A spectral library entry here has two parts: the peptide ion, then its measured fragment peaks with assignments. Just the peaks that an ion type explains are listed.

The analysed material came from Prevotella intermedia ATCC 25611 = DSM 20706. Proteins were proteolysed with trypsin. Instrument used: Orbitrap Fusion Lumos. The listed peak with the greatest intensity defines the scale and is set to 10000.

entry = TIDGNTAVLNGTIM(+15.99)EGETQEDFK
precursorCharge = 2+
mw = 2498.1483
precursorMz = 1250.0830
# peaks
• 147.11:1400 [y1]
• 187.14:5264 [a2]
• 215.14:2167 [b2]
• 216.10:1797 [int. NT]
• 273.12:1383 [int. GNT]
• 287.10:2308 [int. DGN]
• 294.18:4683 [y2]
• 330.17:1818 [b3]
• 388.15:3767 [int. DGNT]
• 409.21:3315 [y3]
• 483.22:1595 [b5-H2O]
• 501.23:1542 [b5]
• 538.25:3945 [y4]
• 584.27:2632 [b6-H2O]
• 602.28:1549 [b6]
• 649.29:1881 [y5-NH3]
• 655.30:4521 [b7-H2O]
• 656.29:2725 [b7-NH3]
• 666.31:3494 [y5]
• 673.32:1571 [b7]
• 754.37:2654 [b8-H2O]
• 755.36:2703 [b8-NH3]
• 767.36:9185 [y6]
• 896.40:1562 [y7]
• 953.42:10000 [y8]
• 1064.45:1982 [y9-H2O]
• 1082.46:5073 [y9]
• 1165.50:6343 [y10-CH4SO]
• 1229.50:5098 [y10]
• 1278.58:2510 [y11-CH4SO]
• 1342.58:1891 [y11]
• 1379.63:1533 [y12-CH4SO]
• 1436.65:5811 [y13-CH4SO]
• 1500.65:4175 [y13]
• 1550.69:3752 [y14-CH4SO]
• 1551.69:4956 [y14-CH4SO isotope]
• 1597.67:1823 [y14-NH3]
• 1614.69:4014 [y14]
• 1663.78:4043 [y15-CH4SO]
• 1664.77:5078 [y15-CH4SO isotope]
• 1710.76:1378 [y15-NH3]
• 1727.78:3264 [y15]
• 1728.77:4050 [y15 isotope]
• 1762.84:1438 [y16-CH4SO]
• 1826.84:1414 [y16]
$$$$
Estimated confidence: 99%

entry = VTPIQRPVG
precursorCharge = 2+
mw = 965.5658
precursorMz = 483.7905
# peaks
• 86.10:9399 [L/I immonium]
• 101.07:271 [Q immonium]
• 173.13:4605 [a2]
• 183.15:4608 [int. PI-CO]
• 201.12:2956 [b2]
• 211.14:1935 [int. PI]
• 272.16:470 [y3]
• 285.17:253 [int. QR]
• 335.21:272 [y6++]
• 339.20:238 [int. PIQ]
• 383.73:9784 [y7++]
• 428.26:686 [y4]
• 434.26:603 [y8++]
• 495.30:489 [int. PIQR]
• 556.32:8177 [y5]
• 669.40:4227 [y6]
• 766.46:10000 [y7]
• 867.51:333 [y8]
$$$$
Estimated confidence: 99%

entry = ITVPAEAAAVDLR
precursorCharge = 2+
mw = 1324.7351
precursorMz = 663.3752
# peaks
• 141.10:892 [int. PA-CO]
• 169.10:1410 [int. PA]
• 171.11:202 [int. AV]
• 175.12:591 [y1]
• 187.14:671 [a2]
• 197.13:3494 [b2-H2O]
• 201.12:268 [int. TV]
• 215.14:1422 [b2]
• 229.12:256 [int. DL]
• 288.20:3801 [y2]
• 296.20:1519 [b3-H2O]
• 298.14:1293 [int. PAE]
• 369.18:685 [int. PAEA]
• 403.23:392 [y3]
• 440.21:525 [int. PAEAA]
• 502.30:424 [y4]
• 506.78:3987 [y10++]
• 511.25:277 [int. PAEAAA]
• 556.31:550 [y11++]
• 573.34:1017 [y5]
• 644.37:1555 [y6]
• 715.41:1846 [y7]
• 844.45:2729 [y8]
• 915.49:2050 [y9]
• 995.53:199 [y10-NH3]
• 1012.54:10000 [y10]
• 1111.61:684 [y11]
• 1212.66:192 [y12]
$$$$
Estimated confidence: 99%